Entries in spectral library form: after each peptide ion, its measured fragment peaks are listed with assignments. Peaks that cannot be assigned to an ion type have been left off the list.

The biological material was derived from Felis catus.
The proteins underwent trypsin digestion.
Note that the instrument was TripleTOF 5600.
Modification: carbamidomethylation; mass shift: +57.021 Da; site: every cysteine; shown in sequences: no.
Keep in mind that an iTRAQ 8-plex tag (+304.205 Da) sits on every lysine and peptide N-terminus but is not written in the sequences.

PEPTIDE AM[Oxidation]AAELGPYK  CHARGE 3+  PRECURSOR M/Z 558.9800
102.055 4 imm E
127.086 20 internal GP-CO
136.076 12 imm Y
143.082 4 internal AA
155.082 20 internal GP
201.086 8 internal AE
305.211 16 intact tag
348.250 6 a1
376.248 98 b1
451.316 76 y1
459.288 23 b2-CH4SO
523.284 100 b2
530.320 27 b3-CH4SO
566.327 20 a3
594.321 97 b3
601.361 29 b4-CH4SO
614.380 72 y2
637.365 9 a4
665.357 50 b4
711.434 39 y3
730.403 48 b5-CH4SO
768.456 32 y4
794.401 88 b5
907.494 4 b6
Probability: 99%

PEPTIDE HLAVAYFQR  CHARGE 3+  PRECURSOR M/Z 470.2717
110.073 100 imm H
136.079 50 imm Y
158.095 11 y1-NH3
175.121 33 y1
286.153 13 y2-NH3
305.211 91 intact tag
313.703 9 b3²⁺
414.277 36 a1
442.272 69 b1
450.251 13 y3
555.358 21 b2
613.306 14 y4
684.351 24 y5
783.413 20 y6
854.441 19 y7
Probability: 99%